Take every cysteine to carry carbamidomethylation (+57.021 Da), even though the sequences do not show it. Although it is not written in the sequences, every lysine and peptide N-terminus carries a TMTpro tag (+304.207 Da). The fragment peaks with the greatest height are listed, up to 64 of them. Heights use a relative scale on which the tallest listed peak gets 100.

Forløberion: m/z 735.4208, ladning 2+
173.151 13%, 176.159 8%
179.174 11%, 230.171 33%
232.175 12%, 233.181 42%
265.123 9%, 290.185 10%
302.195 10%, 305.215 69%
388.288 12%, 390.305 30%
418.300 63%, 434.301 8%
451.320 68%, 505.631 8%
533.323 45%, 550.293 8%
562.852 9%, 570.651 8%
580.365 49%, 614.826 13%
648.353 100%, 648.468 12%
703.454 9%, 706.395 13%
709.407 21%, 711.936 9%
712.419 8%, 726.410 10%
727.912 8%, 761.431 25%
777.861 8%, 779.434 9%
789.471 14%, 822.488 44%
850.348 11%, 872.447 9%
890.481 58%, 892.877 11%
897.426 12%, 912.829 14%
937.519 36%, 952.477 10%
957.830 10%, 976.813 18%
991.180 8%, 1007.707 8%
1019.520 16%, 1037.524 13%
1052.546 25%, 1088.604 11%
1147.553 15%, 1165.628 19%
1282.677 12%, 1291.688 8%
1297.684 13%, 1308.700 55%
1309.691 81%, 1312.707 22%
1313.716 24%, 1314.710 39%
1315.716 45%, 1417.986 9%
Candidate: IDDLEEK
P(correct): 98%
Modified residues: only the fixed ones | Chemical formula: C52[13C]14H110N10[15N]4O22 | Share of listed intensity explained: 46% | Order not fixed by the main ion series: none
Matched peaks: 451.32 [y1] | 580.37 [y2] | 709.41 [y3] | 822.49 [y4] | 937.52 [y5] | 1052.55 [y6] | 418.30 [b1] | 533.32 [b2] | 648.35 [b3] | 761.43 [b4] | 890.48 [b5] | 1019.52 [b6] | 390.31 [a1] | 726.41 [precursor-H2O++] | 305.22 [cleaved tag]

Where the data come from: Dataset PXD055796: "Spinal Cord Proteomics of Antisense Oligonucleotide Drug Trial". Sample species: Homo sapiens. Recorded for this sample: run type: fraction series; material: spinal cord tissue; extract: high-pH reversed-phase peptide fraction; fraction: 49. The protease used was trypsin. Mass spectrometer: Orbitrap Astral. Fragmentation method: HCD.